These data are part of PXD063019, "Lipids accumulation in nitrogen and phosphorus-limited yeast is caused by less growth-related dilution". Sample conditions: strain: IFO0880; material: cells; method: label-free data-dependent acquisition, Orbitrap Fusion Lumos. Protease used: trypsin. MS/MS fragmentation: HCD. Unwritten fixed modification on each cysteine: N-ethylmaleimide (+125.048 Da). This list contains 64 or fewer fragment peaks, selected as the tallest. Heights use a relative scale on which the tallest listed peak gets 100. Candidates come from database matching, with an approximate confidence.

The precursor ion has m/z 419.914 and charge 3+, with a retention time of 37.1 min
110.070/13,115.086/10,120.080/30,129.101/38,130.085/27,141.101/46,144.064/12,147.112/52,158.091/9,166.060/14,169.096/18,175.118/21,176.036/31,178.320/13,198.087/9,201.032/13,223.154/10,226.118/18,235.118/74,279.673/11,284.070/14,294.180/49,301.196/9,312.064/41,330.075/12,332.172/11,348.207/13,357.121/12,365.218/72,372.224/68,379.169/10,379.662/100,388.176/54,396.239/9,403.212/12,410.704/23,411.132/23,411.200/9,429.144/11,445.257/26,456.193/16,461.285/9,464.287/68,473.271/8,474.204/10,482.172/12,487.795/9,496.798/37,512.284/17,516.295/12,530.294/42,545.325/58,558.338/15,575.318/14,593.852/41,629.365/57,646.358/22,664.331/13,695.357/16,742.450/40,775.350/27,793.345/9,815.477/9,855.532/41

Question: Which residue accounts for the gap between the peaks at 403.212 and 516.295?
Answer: Between the peaks lies a gap of 113.083, matching leucine or isoleucine (L/I), for which the residue mass is 113.084.

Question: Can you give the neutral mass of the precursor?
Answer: 1256.720 Da; that is (m/z − 1.00728) times 3.

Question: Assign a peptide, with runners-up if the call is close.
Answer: APPHILVGTPQK [0.99]

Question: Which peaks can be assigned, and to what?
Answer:
| m/z | ion |
|---|---|
| 110.070 | imm(H) |
| 129.101 | y1-18 |
| 130.085 | y1-17 |
| 141.101 | a2 |
| 147.112 | y1 |
| 169.096 | b2 |
| 332.172 | PPH internal |
| 372.224 | y3 |
| 396.239 | y11^3+ |
| 403.212 | b4 |
| 445.257 | PPHI internal |
| 461.285 | PHIL internal |
| 473.271 | y4 |
| 487.795 | y9-18^2+ |
| 496.798 | y9^2+ |
| 512.284 | y5-18 |
| 516.295 | b5 |
| 530.294 | y5 |
| 545.325 | y10^2+ |
| 558.338 | PPHIL internal |
| 593.852 | y11^2+ |
| 629.365 | p^2+ |
| 742.450 | y7 |
| 855.532 | y8 |